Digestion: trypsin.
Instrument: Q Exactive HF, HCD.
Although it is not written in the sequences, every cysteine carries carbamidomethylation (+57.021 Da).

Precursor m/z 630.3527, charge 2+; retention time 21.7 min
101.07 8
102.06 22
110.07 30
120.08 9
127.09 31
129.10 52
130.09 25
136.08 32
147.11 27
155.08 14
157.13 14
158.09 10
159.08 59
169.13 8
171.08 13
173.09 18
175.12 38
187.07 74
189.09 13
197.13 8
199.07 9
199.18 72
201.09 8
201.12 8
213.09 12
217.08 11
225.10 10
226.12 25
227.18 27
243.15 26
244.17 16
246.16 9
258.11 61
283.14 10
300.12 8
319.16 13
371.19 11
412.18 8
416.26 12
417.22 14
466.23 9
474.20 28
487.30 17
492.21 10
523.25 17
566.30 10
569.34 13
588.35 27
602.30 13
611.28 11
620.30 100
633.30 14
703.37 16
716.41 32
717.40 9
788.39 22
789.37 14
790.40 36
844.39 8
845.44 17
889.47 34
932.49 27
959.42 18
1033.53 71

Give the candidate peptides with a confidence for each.
#1 LITSEQTAAVAR | 0.99

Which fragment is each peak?
101.07 -> imm. Q, 102.06 -> imm. E, 158.09 -> y1-17, 175.12 -> y1, 199.18 -> a2, 227.18 -> b2, 246.16 -> y2, 416.26 -> y4, 487.30 -> y5, 588.35 -> y6, 716.41 -> y7, 845.44 -> y8, 932.49 -> y9, 1033.53 -> y10
Probable co-eluting peptide: DALDSHPGFGDK [z=2] - 147.11 -> y1, 187.07 -> b2, 319.16 -> y3, 466.23 -> y4, 523.25 -> y5, 620.30 -> y6, 844.39 -> y8, 959.42 -> y9